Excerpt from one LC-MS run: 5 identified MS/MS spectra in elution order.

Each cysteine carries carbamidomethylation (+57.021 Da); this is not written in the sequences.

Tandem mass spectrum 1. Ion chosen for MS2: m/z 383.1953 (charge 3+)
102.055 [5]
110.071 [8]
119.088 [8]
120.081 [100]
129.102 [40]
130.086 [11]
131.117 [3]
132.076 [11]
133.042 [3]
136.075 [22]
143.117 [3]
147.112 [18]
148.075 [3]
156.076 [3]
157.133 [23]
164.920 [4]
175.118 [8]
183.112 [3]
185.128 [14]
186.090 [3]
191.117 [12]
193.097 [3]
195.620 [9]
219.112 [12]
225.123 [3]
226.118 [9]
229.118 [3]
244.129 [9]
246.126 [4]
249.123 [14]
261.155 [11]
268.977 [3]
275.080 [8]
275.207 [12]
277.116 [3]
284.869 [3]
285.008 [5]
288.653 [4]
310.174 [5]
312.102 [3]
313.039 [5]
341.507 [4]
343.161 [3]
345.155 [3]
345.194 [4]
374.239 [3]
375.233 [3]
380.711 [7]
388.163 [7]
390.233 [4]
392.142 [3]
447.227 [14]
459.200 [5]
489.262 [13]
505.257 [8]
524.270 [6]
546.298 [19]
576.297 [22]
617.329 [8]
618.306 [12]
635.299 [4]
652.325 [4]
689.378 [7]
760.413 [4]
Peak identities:
147.11,y1
275.21,y2
390.23,y3
195.62,y3^2
505.26,y4
576.30,y5
288.65,y5^2
689.38,y6
345.19,y6^2
760.41,y7
380.71,y7^2
275.08,b2
388.16,b3
459.20,b4
129.10,y1-H2O
130.09,y1-NH3
244.13,y4-H2O^2
345.16,internal-CLA
133.04,Imm-C(cam)
ID: NCLALADDKK
Match confidence: 0.99
Other possibilities: none in contention

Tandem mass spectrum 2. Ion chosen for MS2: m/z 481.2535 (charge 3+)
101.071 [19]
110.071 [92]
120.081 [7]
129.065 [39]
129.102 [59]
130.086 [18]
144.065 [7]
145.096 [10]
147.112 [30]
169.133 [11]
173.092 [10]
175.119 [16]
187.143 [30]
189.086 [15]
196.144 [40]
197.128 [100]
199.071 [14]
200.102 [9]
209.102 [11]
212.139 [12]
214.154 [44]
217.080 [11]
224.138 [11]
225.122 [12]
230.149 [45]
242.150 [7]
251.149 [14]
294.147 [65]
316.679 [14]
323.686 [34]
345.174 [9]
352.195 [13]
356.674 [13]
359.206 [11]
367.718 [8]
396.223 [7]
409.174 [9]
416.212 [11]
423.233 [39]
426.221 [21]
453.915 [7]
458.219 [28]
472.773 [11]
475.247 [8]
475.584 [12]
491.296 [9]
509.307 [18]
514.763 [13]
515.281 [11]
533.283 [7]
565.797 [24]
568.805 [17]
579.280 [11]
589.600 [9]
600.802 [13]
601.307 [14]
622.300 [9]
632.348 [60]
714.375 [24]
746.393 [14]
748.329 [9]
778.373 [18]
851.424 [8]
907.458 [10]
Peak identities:
147.11,y1
294.15,y2
409.17,y3
579.28,y5
778.37,y7
458.22,y8^2
514.76,y9^2
600.80,y11^2
242.15,b2
129.10,y1-H2O
130.09,y1-NH3
230.15,y2-CH4SO
345.17,y3-CH4SO
416.21,y4-CH4SO
515.28,y5-CH4SO
714.38,y7-CH4SO
426.22,y8-CH4SO^2
568.81,y11-CH4SO^2
224.14,b2-H2O
225.12,b2-NH3
396.22,b4-H2O
509.31,b5-H2O
323.69,b6-H2O^2
359.21,b7-H2O^2
423.23,b8-H2O^2
472.77,b9-H2O^2
565.80,b11-H2O^2
101.07,a1
214.15,a2
475.25,precursor-H2O^3
145.10,internal-AT-CO
173.09,internal-AT
200.10,internal-AQ
209.10,internal-HA
251.15,internal-LH
352.20,internal-TLH
110.07,Imm-H
475.58,precursor-H2O^3 isotope
601.31,y11^2 isotope
ID: QIATLHAQVADM(+15.99)K
Match confidence: 0.99
Other possibilities: none in contention

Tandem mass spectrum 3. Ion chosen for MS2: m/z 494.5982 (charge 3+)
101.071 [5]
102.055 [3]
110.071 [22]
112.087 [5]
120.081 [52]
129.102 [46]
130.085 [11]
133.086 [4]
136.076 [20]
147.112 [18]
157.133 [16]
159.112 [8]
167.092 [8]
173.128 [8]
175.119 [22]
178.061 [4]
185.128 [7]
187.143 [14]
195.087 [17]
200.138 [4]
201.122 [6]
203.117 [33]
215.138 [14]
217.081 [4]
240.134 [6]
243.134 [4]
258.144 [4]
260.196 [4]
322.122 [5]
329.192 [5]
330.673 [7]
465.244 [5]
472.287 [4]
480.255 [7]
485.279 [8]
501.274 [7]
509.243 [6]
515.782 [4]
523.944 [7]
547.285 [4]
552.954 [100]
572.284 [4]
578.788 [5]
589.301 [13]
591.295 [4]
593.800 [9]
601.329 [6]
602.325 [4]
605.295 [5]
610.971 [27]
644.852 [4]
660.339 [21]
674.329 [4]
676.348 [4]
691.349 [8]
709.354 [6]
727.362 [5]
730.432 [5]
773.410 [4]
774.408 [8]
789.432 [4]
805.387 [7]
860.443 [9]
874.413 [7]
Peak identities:
175.12,y1
589.30,y5
660.34,y6
330.67,y6^2
515.78,y10^2
195.09,b2
509.24,b6
709.35,b8
691.35,b8-H2O
167.09,a2
240.13,internal-SGL-H2O
258.14,internal-SGL
110.07,Imm-H
112.09,Imm-R-NH3
ID: GHSGLGLSLAGNKDR
Match confidence: 0.99
Other possibilities: none in contention

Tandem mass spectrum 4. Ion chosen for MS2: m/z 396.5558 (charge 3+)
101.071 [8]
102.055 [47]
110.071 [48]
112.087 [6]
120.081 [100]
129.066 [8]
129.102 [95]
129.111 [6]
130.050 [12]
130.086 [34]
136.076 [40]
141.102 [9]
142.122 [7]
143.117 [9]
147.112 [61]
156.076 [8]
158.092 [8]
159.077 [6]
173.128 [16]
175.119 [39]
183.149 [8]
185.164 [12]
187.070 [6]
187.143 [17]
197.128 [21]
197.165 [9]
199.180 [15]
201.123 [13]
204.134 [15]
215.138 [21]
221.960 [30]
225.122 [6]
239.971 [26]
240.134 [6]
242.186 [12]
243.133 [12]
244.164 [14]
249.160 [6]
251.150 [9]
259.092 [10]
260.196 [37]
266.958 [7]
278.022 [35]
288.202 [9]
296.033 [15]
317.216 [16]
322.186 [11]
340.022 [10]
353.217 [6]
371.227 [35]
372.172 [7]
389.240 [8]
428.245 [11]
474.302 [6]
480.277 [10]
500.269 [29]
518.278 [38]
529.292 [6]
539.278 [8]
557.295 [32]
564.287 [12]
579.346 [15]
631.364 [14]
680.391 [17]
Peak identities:
147.11,y1
260.20,y2
389.24,y3
518.28,y4
631.36,y5
242.19,b2
371.23,b3
428.25,b4
557.30,b5
129.10,y1-H2O
130.09,y1-NH3
500.27,y4-H2O
353.22,b3-H2O
539.28,b5-H2O
372.17,internal-ELE
102.06,Imm-E
ID: KLEGELEELK
Match confidence: 0.99
Other possibilities: none in contention

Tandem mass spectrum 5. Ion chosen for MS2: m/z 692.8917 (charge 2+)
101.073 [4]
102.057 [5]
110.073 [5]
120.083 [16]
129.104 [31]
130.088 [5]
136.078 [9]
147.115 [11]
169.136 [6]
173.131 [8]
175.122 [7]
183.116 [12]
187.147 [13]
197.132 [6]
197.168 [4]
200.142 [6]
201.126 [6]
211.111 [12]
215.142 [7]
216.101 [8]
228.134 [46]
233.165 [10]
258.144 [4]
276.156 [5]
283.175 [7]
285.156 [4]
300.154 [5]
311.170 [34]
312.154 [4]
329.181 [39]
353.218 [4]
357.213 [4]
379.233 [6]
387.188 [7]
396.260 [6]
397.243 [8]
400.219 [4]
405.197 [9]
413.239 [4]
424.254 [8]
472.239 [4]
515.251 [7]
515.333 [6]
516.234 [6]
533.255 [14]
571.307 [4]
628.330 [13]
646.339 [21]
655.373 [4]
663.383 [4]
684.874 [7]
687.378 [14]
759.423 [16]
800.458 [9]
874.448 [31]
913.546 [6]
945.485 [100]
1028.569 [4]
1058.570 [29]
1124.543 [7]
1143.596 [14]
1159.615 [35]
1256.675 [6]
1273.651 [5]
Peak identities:
175.12,y1
515.33,y4
687.38,y6
800.46,y7
913.55,y8
1028.57,y9
1143.60,y10
1256.68,y11
357.21,b3
472.24,b4
ID: KIDDLIGDLVQR
Match confidence: 0.90
Other possibilities: none in contention

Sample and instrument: Source organism: Homo sapiens. The study asks how oncogenic NRAS Q61 mutants are stabilised in melanoma and identifies CK1δ and the deubiquitinase USP46 as regulators. Tandem affinity purification coupled to mass spectrometry was used to find interactors of FLAG-S-tagged NRAS Q61R and USP46, compared with an empty vector control, in melanoma cells. Sample details: material: cells; treatment: bait: FLAG-S-USP46; extract: tandem affinity purification (anti-FLAG then S-protein). Digestion was done with trypsin. Instrument: Q Exactive, HCD.